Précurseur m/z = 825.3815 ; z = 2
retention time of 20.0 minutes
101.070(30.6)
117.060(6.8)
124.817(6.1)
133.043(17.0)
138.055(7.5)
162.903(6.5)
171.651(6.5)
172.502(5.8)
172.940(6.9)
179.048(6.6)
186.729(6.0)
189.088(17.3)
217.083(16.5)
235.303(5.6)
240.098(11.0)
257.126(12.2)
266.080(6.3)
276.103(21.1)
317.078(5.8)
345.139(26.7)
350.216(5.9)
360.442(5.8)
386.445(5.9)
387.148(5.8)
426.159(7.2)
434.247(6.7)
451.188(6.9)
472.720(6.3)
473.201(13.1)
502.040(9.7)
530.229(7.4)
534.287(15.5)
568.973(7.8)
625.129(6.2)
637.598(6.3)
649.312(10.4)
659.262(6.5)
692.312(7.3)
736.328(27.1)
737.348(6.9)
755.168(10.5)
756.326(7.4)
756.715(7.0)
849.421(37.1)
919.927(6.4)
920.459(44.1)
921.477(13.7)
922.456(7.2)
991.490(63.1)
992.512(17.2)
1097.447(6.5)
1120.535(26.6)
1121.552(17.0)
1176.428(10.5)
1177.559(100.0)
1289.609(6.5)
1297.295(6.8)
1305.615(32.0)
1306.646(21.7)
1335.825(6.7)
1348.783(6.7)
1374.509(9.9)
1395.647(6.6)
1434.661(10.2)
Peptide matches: {"SEQQGEAALSDARC[Carbamidomethyl]K": 0.99}
PTMs: carbamidomethylation on C14; Monoisotopic mass: 1648.7475 Da; Error: +0.6 ppm; Matched intensity: 57%; Precursor neutral mass: 1648.748 Da; Stretches of unproven order: S1-E2, A12-K15
Annotation:
ion	m/z
Imm-Q	101.070
Imm-C(cam)	133.043
a2	189.088
b2	217.083
internal QQ	257.126
b3	345.139
b4	473.201
b5	530.229
y4	534.287
y5	649.312
b6	659.262
y6	736.328
y7	849.421
y8	920.459
y9	991.490
y10	1120.535
y11	1177.559
y12	1305.615

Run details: The origin of the sample is Homo sapiens. Fragmentation was done with HCD.